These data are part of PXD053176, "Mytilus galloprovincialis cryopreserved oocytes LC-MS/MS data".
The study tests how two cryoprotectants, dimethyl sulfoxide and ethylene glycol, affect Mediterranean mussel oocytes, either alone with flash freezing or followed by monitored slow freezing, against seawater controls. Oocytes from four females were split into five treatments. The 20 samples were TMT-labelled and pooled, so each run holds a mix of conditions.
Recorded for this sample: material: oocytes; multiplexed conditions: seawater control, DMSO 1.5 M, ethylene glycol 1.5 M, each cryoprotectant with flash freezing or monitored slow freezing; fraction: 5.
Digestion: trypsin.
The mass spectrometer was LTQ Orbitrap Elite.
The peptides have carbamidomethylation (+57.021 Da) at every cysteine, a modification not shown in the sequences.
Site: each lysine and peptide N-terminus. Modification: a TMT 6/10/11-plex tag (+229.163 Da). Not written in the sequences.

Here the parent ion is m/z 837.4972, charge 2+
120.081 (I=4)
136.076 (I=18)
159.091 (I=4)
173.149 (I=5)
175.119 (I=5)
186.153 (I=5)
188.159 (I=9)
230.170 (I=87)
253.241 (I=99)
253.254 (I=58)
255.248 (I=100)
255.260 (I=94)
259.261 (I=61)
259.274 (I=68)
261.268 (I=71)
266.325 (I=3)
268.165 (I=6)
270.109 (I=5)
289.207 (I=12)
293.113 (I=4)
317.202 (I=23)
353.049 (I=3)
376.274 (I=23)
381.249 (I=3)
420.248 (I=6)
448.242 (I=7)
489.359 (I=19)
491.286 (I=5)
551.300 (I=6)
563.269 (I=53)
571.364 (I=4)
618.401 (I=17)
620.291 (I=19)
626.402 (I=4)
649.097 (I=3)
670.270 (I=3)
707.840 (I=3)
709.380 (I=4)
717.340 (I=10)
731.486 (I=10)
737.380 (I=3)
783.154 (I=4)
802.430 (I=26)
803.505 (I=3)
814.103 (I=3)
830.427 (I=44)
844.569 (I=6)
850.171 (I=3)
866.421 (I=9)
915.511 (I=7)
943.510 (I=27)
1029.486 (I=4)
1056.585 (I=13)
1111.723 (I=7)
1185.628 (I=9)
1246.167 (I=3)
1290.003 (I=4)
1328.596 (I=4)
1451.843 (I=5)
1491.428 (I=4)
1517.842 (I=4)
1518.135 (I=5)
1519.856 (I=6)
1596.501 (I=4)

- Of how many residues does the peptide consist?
  The peptide is 11 residues long.

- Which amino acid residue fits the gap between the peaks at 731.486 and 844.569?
  Here the gap is 113.083, a match for leucine or isoleucine (L/I) with its residue mass of 113.084.

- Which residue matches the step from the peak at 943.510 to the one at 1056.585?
  The step is 113.075; leucine or isoleucine (L/I) has residue mass 113.084 and matches it.

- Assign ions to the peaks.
  376.274 (y1+ +K), 489.359 (y2+ +I), 618.401 (y3+ +E), 731.486 (y4+ +L), 844.569 (y5+ +L), 1111.723 (y8+ +GPL), 317.202 (b1+ +S), 448.242 (b2+ +M), 563.269 (b3+ +D), 620.291 (b4+ +G), 717.340 (b5+ +P), 830.427 (b6+ +L), 943.510 (b7+ +L), 1056.585 (b8+ +L), 1185.628 (b9+ +E), 289.207 (a1+), 420.248 (a2+), 802.430 (a6+), 915.511 (a7+), 268.165 (GPL internal), 270.109 (DGP internal), 381.249 (GPLL internal), 230.170 (tag ion)

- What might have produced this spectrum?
  SMDGPLLLEIK
Confidence: 0.99

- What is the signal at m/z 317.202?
  Identity of m/z 317.202: b1+ - the first residue (S), charge 1+.

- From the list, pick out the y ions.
  y1, y2, y3, y4, y5 and y8.

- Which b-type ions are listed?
  b1, b2, b3, b4, b5, b6, b7, b8 and b9.

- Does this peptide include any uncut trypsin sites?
  There are none.